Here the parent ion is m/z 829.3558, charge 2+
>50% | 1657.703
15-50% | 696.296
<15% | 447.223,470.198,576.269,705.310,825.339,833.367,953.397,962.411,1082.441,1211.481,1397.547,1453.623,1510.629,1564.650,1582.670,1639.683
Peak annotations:
470.198 y4
696.296 y6
825.339 y7
953.397 y8
1082.441 y9
1211.481 y10
1397.547 y12
1510.629 y13
447.223 b4
576.269 b5
705.310 b6
833.367 b7
962.411 b8
1453.623 b12
1582.670 b13
1564.650 b13-H2O
1657.703 prec
Match: FLGEEEQEPEHQEG
Match probability: 99%
Mods: none | Formula: C70H100N18O29 | Backbone bonds with an ion: 10 of 13 | Source protein: Virion protein (A0A6M4B745) | Observed mass: 1656.697 Da

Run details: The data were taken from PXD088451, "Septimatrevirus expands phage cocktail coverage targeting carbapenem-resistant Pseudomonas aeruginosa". Proteins extracted in SDT buffer at 95°C, FASP digestion with trypsin, peptides extracted with formic acid/acetonitrile into PEG-preloaded vials; nanoLC (RSLC, 2-column, 108 min) DDA on timsTOF HT. Proteins were digested with trypsin. MS/MS acquired on timsTOF HT.